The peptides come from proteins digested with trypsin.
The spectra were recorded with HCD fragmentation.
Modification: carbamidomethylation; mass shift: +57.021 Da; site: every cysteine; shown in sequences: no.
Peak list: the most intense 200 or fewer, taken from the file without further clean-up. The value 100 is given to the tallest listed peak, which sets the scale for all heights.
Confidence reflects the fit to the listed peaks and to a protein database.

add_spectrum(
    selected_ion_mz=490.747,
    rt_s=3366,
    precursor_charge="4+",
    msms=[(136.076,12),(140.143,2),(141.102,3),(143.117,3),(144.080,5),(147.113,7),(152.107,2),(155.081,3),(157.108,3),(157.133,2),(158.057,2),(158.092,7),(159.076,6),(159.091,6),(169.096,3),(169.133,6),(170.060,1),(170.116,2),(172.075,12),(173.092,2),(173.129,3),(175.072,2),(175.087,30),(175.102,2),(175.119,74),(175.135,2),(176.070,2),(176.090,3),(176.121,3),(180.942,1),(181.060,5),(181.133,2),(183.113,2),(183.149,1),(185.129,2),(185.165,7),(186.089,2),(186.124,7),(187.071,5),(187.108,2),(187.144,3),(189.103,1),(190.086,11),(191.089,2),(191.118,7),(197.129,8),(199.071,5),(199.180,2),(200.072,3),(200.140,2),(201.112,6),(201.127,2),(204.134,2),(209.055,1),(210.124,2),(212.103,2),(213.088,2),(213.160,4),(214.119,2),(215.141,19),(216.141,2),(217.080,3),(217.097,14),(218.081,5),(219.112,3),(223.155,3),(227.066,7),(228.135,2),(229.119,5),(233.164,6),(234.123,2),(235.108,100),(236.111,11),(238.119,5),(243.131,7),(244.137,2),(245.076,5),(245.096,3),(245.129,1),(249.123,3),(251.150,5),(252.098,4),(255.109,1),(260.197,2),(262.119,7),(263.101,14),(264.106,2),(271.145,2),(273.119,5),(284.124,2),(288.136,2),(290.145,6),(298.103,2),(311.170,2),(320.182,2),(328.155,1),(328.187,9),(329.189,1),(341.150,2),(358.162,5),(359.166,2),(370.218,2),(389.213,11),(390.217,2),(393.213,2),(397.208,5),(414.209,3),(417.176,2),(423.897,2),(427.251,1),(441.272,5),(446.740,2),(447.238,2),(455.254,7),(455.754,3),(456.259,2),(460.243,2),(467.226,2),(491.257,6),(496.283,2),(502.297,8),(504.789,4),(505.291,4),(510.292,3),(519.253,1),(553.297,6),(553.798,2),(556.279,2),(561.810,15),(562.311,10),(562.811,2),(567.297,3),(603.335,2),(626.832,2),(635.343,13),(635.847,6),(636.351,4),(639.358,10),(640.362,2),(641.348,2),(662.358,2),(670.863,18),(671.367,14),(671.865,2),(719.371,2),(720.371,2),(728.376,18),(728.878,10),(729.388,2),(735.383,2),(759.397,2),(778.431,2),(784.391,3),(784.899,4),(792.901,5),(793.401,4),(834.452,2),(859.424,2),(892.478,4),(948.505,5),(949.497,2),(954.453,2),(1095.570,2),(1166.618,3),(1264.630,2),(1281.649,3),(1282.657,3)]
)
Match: DFLEDAFNVNRHIVDR
Conf.: 0.99
Modified residues: none | Chemical formula: C86H130N26O27 | Monoisotopic mass: 1958.9599 Da | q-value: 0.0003
Ion assignments:
157.108 → y1-H2O+
158.092 → y1-NH3+
159.076 → DA-CO internal
175.119 → y1+
185.165 → IV-CO internal
186.124 → NV-CO internal
187.071 → DA internal
191.118 → AF-CO internal
213.160 → IV internal
214.119 → NV internal
217.080 → ED-CO internal
219.112 → AF internal
223.155 → HI-CO internal
227.066 → ED-H2O internal
234.123 → FN-CO internal
235.108 → a2+
236.111 → a2+ isotope
245.076 → ED internal
251.150 → HI internal
262.119 → FN internal
263.101 → b2+
264.106 → b2+ isotope
273.119 → y2-NH3+
290.145 → y2+
320.182 → y5++
328.187 → IVD internal
329.189 → IVD internal isotope
358.162 → LED internal
359.166 → LED internal isotope
370.218 → VNR internal
389.213 → y3+
390.217 → y3+ isotope
423.897 → y10+++
446.740 → y7-NH3++
447.238 → y7-NH3++ isotope
455.254 → y7++
455.754 → y7++ isotope
456.259 → y7++ 2nd isotope
502.297 → y4+
504.789 → y8++
505.291 → y8++ isotope
553.297 → y9-NH3++
553.798 → y9-NH3++ isotope
561.810 → y9++
562.311 → y9++ isotope
562.811 → y9++ 2nd isotope
626.832 → y10-NH3++
635.343 → y10++
635.847 → y10++ isotope
636.351 → y10++ 2nd isotope
639.358 → y5+
640.362 → y5+ isotope
670.863 → y11++
671.367 → y11++ isotope
671.865 → y11++ 2nd isotope
719.371 → y12-H2O++
728.376 → y12++
728.878 → y12++ isotope
778.431 → y6-NH3+
784.391 → y13-NH3++
784.899 → y13-NH3++ isotope
792.901 → y13++
793.401 → y13++ isotope
892.478 → y7-NH3+